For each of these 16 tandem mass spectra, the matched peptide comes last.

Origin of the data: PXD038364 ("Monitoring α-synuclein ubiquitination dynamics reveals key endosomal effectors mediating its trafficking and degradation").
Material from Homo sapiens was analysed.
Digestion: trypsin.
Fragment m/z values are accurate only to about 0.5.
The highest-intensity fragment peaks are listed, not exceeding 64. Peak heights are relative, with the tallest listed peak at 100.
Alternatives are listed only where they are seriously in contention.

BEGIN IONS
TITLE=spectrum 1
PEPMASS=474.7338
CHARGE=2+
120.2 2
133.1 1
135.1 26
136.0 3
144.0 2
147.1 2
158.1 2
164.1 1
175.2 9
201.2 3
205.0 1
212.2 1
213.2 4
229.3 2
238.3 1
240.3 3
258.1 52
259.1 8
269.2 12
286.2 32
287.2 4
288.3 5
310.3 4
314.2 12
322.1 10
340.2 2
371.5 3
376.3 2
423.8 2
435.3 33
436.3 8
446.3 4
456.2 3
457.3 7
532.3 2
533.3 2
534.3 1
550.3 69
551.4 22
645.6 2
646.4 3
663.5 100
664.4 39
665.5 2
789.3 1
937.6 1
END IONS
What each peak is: 175.2 y_1 +R, 288.3 y_2 +L, 435.3 y_3 +F, 550.3 y_4 +D, 663.5 y_5 +L, 446.3 y_6^2+ +C[+125.0477], 286.2 b_2 +GC[+125.0477], 533.3 y_4-NH3, 646.4 y_5-NH3, 269.2 b_2-NH3, 258.1 a_2, 120.2 imm. F, 436.3 y_3 13C, 534.3 y_4-NH3 13C, 551.4 y_4 13C, 664.4 y_5 13C
Likeliest peptide: GC[+125.0477]LDFLR, 0.90

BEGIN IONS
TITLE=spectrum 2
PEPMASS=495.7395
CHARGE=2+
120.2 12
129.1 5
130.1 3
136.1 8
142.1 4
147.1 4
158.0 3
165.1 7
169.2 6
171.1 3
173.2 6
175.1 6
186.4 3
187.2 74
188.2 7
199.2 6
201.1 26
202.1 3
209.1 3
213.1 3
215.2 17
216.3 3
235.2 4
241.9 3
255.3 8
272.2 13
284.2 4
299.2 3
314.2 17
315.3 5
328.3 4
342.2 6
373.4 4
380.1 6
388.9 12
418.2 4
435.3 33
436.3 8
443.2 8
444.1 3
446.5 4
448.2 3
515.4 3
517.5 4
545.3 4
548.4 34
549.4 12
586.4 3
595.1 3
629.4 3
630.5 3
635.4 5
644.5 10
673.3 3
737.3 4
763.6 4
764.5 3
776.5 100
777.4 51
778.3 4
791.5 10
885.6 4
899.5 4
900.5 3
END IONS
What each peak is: 175.1 y_1 +R, 272.2 y_2 +P, 435.3 y_3 +Y, 548.4 y_4 +L, 776.5 y_5 +C[+125.0477], 388.9 y_5^2+, 215.2 b_2 +DV, 443.2 b_3 +C[+125.0477], 255.3 y_2-NH3, 418.2 y_3-NH3, 187.2 a_2, 136.1 imm. Y, 436.3 y_3 13C, 444.1 b_3 13C, 549.4 y_4 13C, 777.4 y_5 13C
Likeliest peptide: DVC[+125.0477]LYPR, 0.90

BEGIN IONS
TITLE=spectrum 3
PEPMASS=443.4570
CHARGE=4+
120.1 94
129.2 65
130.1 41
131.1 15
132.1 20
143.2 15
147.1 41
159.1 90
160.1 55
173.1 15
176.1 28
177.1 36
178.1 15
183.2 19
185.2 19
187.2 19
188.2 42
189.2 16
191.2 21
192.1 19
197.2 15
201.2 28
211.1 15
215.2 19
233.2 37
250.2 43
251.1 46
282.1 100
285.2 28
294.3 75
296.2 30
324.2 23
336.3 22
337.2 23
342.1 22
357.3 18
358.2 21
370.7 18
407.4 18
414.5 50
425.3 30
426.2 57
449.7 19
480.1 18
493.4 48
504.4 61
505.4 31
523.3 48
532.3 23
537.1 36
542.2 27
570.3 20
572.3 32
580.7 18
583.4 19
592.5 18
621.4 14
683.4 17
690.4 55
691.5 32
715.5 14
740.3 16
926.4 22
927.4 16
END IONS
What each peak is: 147.1 y_1 +K, 294.3 y_2 +F, 407.4 y_3 +I, 504.4 y_4 +P, 690.4 y_5 +W, 414.5 y_6^2+ +H, 493.4 y_8^2+ +SA, 537.1 y_9^2+ +S, 715.5 y_11^2+ +C[+125.0477]E, 523.3 y_12^3+ +H, 572.3 y_13^3+ +F, 342.1 b_3 +GFH, 570.3 b_4 +C[+125.0477], 129.2 y_1-H2O, 187.2 b_2-H2O, 324.2 b_3-H2O, 926.4 b_8-H2O, 532.3 b_9-H2O^2+, 177.1 a_2, 449.7 y_7^2+ or b_11-H2O^3+, 120.1 imm. F, 159.1 imm. W, 691.5 y_5 13C, 927.4 b_8-H2O 13C
Likeliest peptide: GFHC[+125.0477]ESSAHWPIFK, 0.90

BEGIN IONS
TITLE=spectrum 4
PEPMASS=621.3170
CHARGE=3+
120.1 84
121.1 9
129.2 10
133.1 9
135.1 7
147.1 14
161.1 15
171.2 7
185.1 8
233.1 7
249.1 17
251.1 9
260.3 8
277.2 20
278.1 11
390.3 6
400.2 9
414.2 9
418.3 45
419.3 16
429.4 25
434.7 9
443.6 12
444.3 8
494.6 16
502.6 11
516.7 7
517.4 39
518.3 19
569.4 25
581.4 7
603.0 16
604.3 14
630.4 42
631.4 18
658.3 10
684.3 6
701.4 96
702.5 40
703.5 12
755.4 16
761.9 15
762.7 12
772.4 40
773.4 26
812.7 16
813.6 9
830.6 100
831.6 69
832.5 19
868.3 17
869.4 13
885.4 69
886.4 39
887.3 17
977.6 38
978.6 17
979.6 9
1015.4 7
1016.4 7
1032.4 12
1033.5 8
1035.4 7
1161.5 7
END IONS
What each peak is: 147.1 y_1 +K, 260.3 y_2 +L, 418.3 y_4 +GT, 517.4 y_5 +V, 630.4 y_6 +L, 701.4 y_7 +A, 830.6 y_8 +E, 977.6 y_9 +F, 603.0 y_11^2+ +NL, 658.3 b_5, 772.4 b_6 +N, 885.4 b_7 +L, 1032.4 b_8 +F, 516.7 b_8^2+, 1161.5 b_9 +E, 581.4 b_9^2+, 129.2 y_1-H2O, 400.2 y_4-H2O, 755.4 b_6-NH3, 868.3 b_7-NH3, 1015.4 b_8-NH3, 120.1 imm. F, 419.3 y_4 13C, 631.4 y_6 13C, 702.5 y_7 13C, 773.4 b_6 13C, 831.6 y_8 13C, 886.4 b_7 13C, 978.6 y_9 13C, 1033.5 b_8 13C
Likeliest peptide: DDKC[+125.0477]ANLFEALVGTLK, 0.90

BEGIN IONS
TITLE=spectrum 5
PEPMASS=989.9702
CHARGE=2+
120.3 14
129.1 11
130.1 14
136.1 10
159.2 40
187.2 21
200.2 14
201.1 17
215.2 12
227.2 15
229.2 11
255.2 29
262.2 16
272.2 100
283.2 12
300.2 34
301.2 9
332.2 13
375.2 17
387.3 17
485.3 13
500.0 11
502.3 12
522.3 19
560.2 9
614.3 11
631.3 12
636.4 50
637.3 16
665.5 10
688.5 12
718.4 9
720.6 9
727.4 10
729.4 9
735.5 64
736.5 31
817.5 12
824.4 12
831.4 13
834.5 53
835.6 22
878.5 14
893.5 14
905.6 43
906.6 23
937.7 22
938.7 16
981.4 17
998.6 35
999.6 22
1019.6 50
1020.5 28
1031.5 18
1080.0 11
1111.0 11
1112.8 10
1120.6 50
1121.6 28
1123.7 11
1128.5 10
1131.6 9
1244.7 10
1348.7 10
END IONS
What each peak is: 262.2 y_2 +SR, 375.2 y_3 +L, 522.3 y_4 +F, 636.4 y_5 +N, 735.5 y_6 +V, 834.5 y_7 +V, 905.6 y_8 +A, 1019.6 y_9 +N, 1120.6 y_10 +T, 1348.7 y_11 +C[+125.0477], 300.2 b_2 +WL, 387.3 b_3 +S, 502.3 b_4 +D, 631.3 b_5 +E, 817.5 y_7-NH3, 1128.5 b_9-NH3, 272.2 a_2, 831.4 a_6, 120.3 imm. F, 637.3 y_5 13C, 736.5 y_6 13C, 835.6 y_7 13C, 906.6 y_8 13C, 1020.5 y_9 13C, 1121.6 y_10 13C
Likeliest peptide: WLSDEC[+125.0477]TNAVVNFLSR, 0.90

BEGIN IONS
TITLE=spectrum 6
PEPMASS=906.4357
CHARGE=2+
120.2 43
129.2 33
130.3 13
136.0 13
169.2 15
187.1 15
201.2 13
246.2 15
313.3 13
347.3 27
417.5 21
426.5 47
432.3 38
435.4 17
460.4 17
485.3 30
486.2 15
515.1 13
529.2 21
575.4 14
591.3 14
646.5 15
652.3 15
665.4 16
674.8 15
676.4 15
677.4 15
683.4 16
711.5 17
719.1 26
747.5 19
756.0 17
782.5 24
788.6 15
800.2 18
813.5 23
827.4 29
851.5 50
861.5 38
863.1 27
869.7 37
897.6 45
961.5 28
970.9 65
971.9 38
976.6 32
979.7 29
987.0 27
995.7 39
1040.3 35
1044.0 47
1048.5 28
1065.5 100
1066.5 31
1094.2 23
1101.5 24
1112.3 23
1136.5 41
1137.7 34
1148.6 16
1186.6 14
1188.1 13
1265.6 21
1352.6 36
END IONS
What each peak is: 575.4 y_4, 861.5 y_7 +NTA, 1065.5 y_9 +GF, 1136.5 y_10 +A, 1265.6 y_11 +E, 1352.6 y_12 +S, 460.4 b_5, 676.4 b_7 +SE, 129.2 y_1-H2O, 1148.6 b_12-H2O, 347.3 y_3 or b_4, 747.5 y_6 or b_8, 1048.5 b_11-NH3 or y_9-NH3, 897.6 prec-H2O^2+, 120.2 imm. F, 1066.5 y_9 13C, 1137.7 y_10 13C
Likeliest peptide: AAFGLSEAGFNTAC[+125.0477]VTK, 0.90

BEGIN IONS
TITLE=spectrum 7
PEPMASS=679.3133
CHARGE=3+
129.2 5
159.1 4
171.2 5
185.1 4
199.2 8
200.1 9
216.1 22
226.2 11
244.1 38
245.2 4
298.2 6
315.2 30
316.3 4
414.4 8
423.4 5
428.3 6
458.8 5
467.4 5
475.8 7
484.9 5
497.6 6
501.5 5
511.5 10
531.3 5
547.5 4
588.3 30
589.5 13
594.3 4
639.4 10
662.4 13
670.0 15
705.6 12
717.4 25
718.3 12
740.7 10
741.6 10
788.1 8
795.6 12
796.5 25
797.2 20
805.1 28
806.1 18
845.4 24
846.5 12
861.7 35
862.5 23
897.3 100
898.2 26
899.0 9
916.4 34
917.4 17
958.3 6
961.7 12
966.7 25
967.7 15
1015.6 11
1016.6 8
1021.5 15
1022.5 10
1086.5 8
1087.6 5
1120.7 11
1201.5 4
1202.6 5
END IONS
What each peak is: 531.3 y_3 +QC[+125.0477]R, 588.3 y_4 +G, 717.4 y_5 +E, 845.4 y_6 +Q, 423.4 y_6^2+, 916.4 y_7 +A, 458.8 y_7^2+, 1015.6 y_8 +V, 1086.5 y_9 +A, 1201.5 y_10 +D, 670.0 y_11^2+ +H, 705.6 y_12^2+ +A, 740.7 y_13^2+ +A, 805.1 y_14^2+ +Q, 861.7 y_15^2+ +I, 897.3 y_16^2+ +A, 961.7 y_17^2+ +E, 244.1 b_2 +NE, 315.2 b_3 +A, 428.3 b_4 +I, 475.8 b_9^2+, 1021.5 b_10 +A, 511.5 b_10^2+, 1120.7 b_11 +V, 226.2 b_2-H2O, 298.2 b_3-NH3, 216.1 a_2, 589.5 y_4 13C, 718.3 y_5 13C, 846.5 y_6 13C, 917.4 y_7 13C, 1016.6 y_8 13C, 1022.5 b_10 13C, 1087.6 y_9 13C
Likeliest peptide: NEAIQAAHDAVAQEGQC[+125.0477]R, 0.90

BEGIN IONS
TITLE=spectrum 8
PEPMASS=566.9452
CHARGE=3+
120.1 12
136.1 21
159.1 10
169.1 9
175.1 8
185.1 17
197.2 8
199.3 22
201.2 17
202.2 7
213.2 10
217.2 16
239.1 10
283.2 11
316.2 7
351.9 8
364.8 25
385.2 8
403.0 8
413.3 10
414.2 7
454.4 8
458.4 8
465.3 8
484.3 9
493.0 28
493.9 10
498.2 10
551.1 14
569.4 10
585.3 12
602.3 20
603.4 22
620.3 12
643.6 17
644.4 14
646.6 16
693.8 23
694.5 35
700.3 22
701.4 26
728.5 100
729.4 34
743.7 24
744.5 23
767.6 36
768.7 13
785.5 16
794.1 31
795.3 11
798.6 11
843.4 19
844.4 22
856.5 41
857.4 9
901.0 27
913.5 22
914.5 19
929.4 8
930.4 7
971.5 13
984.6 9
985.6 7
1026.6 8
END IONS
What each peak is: 175.1 y_1 +R, 316.2 y_3^2+ +C[+125.0477]C[+125.0477], 728.5 y_4 +P, 364.8 y_4^2+, 843.4 y_5 +D, 454.4 b_4, 743.7 b_7 +SDS, 856.5 b_8 +L, 971.5 b_9 +D, 385.2 y_2-H2O, 729.4 y_4 13C, 857.4 b_8 13C
Likeliest peptide: KVLISDSLDPC[+125.0477]C[+125.0477]R, 0.90

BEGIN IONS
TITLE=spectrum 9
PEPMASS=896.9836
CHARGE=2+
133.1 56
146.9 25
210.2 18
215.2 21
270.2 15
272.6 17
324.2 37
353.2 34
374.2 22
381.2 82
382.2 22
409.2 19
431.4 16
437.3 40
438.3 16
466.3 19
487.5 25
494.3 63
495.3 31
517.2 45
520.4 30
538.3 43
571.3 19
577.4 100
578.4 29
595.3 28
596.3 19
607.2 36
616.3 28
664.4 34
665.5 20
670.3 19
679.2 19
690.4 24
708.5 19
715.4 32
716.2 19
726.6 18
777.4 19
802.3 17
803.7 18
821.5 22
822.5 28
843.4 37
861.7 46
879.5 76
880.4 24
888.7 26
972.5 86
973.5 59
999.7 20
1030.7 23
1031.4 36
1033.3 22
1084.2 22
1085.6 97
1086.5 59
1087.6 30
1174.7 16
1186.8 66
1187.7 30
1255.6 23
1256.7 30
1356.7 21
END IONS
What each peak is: 517.2 y_3 +NC[+125.0477]R, 616.3 y_4 +V, 715.4 y_5 +V, 843.4 y_6 +Q, 972.5 y_7 +E, 1085.6 y_8 +L, 1255.6 y_10 +GI, 1356.7 y_11 +T, 679.2 y_11^2+, 324.2 b_3 +[-17.0265]-QIV, 437.3 b_4 +L, 538.3 b_5 +T, 595.3 b_6 +G, 708.5 b_7 +I, 821.5 b_8 +L, 520.4 b_5-H2O, 577.4 b_6-H2O, 690.4 b_7-H2O, 409.2 a_4, 438.3 b_4 13C, 716.2 y_5 13C, 973.5 y_7 13C, 1086.5 y_8 13C
Likeliest peptide: [-17.0265]-QIVLTGILEQVVNC[+125.0477]R, 0.90

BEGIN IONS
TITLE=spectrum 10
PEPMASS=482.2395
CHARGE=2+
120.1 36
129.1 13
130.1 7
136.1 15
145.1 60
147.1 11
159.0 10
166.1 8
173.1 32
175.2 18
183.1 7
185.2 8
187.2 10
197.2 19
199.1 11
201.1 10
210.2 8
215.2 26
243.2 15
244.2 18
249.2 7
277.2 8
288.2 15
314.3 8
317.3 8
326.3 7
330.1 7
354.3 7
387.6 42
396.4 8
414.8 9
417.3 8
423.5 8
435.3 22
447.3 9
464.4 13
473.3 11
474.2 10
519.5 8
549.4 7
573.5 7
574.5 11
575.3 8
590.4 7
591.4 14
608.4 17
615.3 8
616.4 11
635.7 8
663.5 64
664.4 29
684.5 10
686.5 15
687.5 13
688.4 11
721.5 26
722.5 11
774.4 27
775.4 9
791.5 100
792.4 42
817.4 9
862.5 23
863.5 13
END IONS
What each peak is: 175.2 y_1 +R, 288.2 y_2 +L, 435.3 y_3 +F, 663.5 y_4 +C[+125.0477], 791.5 y_5 +Q, 396.4 y_5^2+, 862.5 y_6 +A, 173.1 b_2 +TA, 417.3 y_3-H2O, 774.4 y_5-NH3, 145.1 a_2, 473.3 prec-H2O^2+, 120.1 imm. F, 664.4 y_4 13C, 775.4 y_5-NH3 13C, 792.4 y_5 13C, 863.5 y_6 13C
Likeliest peptide: TAQC[+125.0477]FLR, 0.90

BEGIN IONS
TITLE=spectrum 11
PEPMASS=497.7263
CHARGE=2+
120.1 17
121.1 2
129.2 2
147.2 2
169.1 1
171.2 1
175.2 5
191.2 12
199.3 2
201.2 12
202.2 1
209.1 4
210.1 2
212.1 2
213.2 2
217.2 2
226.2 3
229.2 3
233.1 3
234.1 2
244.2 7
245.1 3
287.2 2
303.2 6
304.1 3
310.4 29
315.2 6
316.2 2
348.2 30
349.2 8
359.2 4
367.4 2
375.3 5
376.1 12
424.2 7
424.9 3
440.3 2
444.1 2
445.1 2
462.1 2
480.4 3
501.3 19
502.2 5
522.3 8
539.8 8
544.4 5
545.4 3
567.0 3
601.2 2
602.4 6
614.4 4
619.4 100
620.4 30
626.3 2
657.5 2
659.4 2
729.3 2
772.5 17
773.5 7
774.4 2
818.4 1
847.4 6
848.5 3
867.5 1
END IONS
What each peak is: 175.2 y_1 +R, 375.3 y_3 +AE, 522.3 y_4 +F, 619.4 y_5 +P, 310.4 y_5^2+, 847.4 y_6 +C[+125.0477], 376.1 b_2 +FC[+125.0477], 348.2 a_2, 620.4 y_5 13C, 848.5 y_6 13C
Likeliest peptide: FC[+125.0477]PFAER, 0.90

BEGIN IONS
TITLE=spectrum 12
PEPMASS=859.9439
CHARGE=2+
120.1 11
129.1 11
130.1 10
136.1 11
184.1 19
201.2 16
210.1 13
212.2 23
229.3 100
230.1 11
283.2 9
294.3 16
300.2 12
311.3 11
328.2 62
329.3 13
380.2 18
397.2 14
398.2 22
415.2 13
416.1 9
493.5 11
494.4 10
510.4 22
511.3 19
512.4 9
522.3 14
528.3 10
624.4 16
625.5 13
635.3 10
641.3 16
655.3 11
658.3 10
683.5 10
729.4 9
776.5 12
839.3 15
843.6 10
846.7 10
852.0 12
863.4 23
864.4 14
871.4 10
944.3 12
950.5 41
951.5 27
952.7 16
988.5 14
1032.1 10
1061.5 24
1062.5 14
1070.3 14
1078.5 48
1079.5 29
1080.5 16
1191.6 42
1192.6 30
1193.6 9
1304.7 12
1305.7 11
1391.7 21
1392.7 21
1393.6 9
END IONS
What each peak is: 294.3 y_2 +FK, 522.3 y_4 +DL, 635.3 y_5 +I, 863.4 y_6 +C[+125.0477], 950.5 y_7 +S, 1078.5 y_8 +Q, 1191.6 y_9 +L, 1304.7 y_10 +L, 1391.7 y_11 +S, 229.3 b_2 +NN, 328.2 b_3 +V, 415.2 b_4 +S, 528.3 b_5 +L, 641.3 b_6 +L, 129.1 y_1-H2O, 1061.5 y_8-NH3, 212.2 b_2-NH3, 311.3 b_3-NH3, 397.2 b_4-H2O, 398.2 b_4-NH3, 510.4 b_5-H2O, 624.4 b_6-NH3, 201.2 a_2, 300.2 a_3, 120.1 imm. F, 864.4 y_6 13C, 951.5 y_7 13C, 1062.5 y_8-NH3 13C, 1079.5 y_8 13C, 1192.6 y_9 13C, 1305.7 y_10 13C, 1392.7 y_11 13C
Likeliest peptide: NNVSLLQSC[+125.0477]IDLFK, 0.90

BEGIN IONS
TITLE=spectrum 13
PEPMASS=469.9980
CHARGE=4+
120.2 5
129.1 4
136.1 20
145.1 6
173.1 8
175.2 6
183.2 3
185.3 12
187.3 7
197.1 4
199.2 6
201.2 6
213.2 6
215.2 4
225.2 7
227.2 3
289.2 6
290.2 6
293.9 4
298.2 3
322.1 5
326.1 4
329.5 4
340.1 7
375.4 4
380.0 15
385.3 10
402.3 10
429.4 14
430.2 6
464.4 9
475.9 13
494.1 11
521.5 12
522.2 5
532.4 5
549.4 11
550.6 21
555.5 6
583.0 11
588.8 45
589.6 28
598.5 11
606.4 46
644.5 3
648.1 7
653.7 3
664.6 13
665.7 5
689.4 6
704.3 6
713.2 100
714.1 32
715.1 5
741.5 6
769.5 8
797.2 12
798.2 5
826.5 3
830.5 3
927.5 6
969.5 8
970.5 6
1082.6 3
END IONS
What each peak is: 175.2 y_1 +R, 380.0 y_7^2+, 429.4 y_8^2+ +V, 494.1 y_9^2+ +E, 664.6 y_11^2+ +C[+125.0477]L, 713.2 y_12^2+ +P, 475.9 y_12^3+, 521.5 y_13^3+ +H, 588.8 y_15^3+ +DS, 227.2 b_4^2+, 298.2 b_3-H2O, 201.2 a_2, 550.6 y_10^2+ or y_14^3+
Likeliest peptide: LDSHPC[+125.0477]LEVTAAALRR, 0.90

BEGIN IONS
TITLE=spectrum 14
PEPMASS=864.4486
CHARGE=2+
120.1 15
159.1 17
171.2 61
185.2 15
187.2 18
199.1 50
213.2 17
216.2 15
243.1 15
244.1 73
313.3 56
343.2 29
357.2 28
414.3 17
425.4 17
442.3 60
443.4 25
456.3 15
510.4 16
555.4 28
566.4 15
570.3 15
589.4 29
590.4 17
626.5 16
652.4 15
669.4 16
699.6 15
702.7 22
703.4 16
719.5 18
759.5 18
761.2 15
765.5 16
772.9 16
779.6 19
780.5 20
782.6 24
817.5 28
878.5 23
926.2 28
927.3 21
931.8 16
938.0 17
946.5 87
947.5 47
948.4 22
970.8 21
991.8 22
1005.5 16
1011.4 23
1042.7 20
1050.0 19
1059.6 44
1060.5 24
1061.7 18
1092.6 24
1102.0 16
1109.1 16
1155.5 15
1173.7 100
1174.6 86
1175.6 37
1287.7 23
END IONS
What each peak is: 589.4 y_4, 817.5 y_6 +DL, 946.5 y_7 +E, 1059.6 y_8 +I, 1173.7 y_9 +N, 199.1 b_2 +VV, 313.3 b_3 +N, 442.3 b_4 +E, 555.4 b_5 +I, 669.4 b_6 +N, 782.6 b_7 +I, 652.4 b_6-NH3, 171.2 a_2, 414.3 a_4, 765.5 b_7-NH3 or y_12^2+, 947.5 y_7 13C, 1060.5 y_8 13C, 1174.6 y_9 13C
Likeliest peptide: VVNEINIEDLC[+125.0477]LTK, 0.90

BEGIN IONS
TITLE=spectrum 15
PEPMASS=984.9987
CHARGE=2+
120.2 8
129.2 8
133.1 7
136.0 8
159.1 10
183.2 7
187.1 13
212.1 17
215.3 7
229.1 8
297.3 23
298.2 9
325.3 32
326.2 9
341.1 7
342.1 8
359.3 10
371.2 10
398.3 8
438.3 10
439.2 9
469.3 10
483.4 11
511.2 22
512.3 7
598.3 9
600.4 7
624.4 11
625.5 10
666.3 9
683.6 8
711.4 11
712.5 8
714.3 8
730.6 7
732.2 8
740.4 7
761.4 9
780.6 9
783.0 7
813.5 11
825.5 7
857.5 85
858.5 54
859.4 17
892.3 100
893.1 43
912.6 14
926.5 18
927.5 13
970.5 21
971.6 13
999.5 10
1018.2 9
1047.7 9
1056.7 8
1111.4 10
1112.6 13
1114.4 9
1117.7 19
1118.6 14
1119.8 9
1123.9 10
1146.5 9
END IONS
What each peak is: 857.5 y_7, 970.5 y_8 +L, 1117.7 y_9 +F, 892.3 y_15^2+, 187.1 b_2 +GE, 341.1 b_4 +PG, 398.3 b_5 +G, 511.2 b_6 +I, 624.4 b_7 +L, 999.5 b_9 +C[+125.0477]F, 1112.6 b_10 +L, 129.2 y_1-H2O, 371.2 y_3-H2O, 120.2 imm. F, 512.3 b_6 13C, 858.5 y_7 13C, 971.6 y_8 13C, 1118.6 y_9 13C
Likeliest peptide: GEPGGILC[+125.0477]FLPGWQEIK, 0.90

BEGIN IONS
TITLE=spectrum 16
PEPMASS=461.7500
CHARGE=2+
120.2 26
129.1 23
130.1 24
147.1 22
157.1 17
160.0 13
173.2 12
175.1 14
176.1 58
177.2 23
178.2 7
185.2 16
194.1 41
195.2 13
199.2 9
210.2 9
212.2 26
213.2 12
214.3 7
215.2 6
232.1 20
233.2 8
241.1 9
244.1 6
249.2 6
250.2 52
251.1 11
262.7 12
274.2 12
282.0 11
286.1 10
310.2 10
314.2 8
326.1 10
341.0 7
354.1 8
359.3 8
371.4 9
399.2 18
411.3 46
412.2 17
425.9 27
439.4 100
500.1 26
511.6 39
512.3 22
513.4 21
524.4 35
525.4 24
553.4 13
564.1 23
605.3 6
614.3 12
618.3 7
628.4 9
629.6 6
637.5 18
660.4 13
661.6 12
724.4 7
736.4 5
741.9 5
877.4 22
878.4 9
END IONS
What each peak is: 175.1 y_1 +R, 274.2 y_2 +V, 411.3 y_3 +H, 524.4 y_4 +I, 262.7 y_4^2+, 637.5 y_5 +I, 286.1 b_2 +C[+125.0477]G, 399.2 b_3 +I, 512.3 b_4 +I, 157.1 y_1-H2O, 412.2 y_3 13C
Likeliest peptide: C[+125.0477]GIIHVR, 0.90